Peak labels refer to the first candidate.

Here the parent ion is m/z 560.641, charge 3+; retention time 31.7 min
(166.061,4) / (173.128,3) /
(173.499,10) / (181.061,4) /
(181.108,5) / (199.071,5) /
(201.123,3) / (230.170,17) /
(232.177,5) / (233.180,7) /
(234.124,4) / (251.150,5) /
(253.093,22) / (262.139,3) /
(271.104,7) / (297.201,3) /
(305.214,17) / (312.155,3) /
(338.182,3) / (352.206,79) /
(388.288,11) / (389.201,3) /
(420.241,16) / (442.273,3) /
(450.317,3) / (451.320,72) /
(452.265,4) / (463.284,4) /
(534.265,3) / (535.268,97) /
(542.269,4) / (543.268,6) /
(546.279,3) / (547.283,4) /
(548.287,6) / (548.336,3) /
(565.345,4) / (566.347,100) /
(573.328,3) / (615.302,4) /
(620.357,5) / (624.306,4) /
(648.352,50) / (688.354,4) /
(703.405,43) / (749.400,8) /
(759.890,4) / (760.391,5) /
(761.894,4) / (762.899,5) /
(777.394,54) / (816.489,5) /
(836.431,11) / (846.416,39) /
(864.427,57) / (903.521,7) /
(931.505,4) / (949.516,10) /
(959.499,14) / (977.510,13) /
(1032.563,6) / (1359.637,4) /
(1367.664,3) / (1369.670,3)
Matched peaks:
173.13,internal SL-CO
201.12,internal SL
251.15,internal LH
253.09,internal HD
305.21,intact tag
338.18,internal SLH
352.21,y3^2
420.24,b1
451.32,y1
452.27,y5^2
535.27,b2
548.34,y2-H2O
566.35,y2
573.33,y7^2
615.30,b8^2
620.36,a3
648.35,b3
703.41,y3
749.40,a4
777.39,b4
816.49,y4
836.43,a5
846.42,b5-H2O
864.43,b5
903.52,y5
949.52,a6
959.50,b6-H2O
977.51,b6
1032.56,y6
Peptide: (tmtpro)-DDIESLHDK(tmtpro) - secure, 99%
Modified residues: a TMTpro tag on the N-terminus and a TMTpro tag on K9
Elemental formula: C60[13C]14H120N14[15N]4O25
Monoisotopic mass: 1678.9023 Da
Matched intensity: 82%
Order not fixed by the main ion series: none

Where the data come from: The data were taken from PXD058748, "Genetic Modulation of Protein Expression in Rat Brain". Sample origin: Rattus norvegicus. Sample details: material: whole brain. Protein cleavage by trypsin. Instrument used: Orbitrap Fusion. Fragmentation used: HCD.